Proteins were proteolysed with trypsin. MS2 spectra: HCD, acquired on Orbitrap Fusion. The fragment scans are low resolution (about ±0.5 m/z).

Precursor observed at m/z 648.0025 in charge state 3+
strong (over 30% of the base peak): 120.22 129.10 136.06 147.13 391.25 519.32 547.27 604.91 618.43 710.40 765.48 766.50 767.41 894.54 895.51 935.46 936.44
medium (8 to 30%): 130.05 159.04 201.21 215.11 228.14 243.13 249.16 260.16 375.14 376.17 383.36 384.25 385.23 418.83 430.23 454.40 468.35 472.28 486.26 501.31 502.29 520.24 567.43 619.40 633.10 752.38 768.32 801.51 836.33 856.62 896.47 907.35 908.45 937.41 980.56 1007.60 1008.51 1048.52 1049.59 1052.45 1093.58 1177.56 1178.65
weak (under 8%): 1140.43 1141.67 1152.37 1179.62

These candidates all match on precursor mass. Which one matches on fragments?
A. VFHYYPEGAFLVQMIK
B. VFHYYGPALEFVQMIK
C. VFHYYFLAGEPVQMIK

B fits best. The matched b and y ions number 10 for A, 17 for B and 8 for C.

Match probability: 0.99
Ion assignments:
- 120.22: imm(F)
- 129.10: y1-H2O
- 136.06: imm(Y)
- 147.13: y1
- 260.16: y2 or y4 2+
- 383.36: y6 2+
- 384.25: b3
- 391.25: y3
- 468.35: b8 2+
- 501.31: y4-H2O
- 502.29: y4-NH3
- 519.32: y4
- 520.24: y4 13C
- 547.27: b4
- 618.43: y5
- 619.40: y5 13C
- 710.40: b5
- 765.48: y6
- 766.50: y6 13C
- 767.41: b6
- 768.32: b6 13C
- 894.54: y7
- 895.51: y7 13C
- 935.46: b8
- 936.44: b8 13C
- 1007.60: y8
- 1008.51: y8 13C
- 1048.52: b9
- 1049.59: b9 13C
- 1177.56: b10
- 1178.65: b10 13C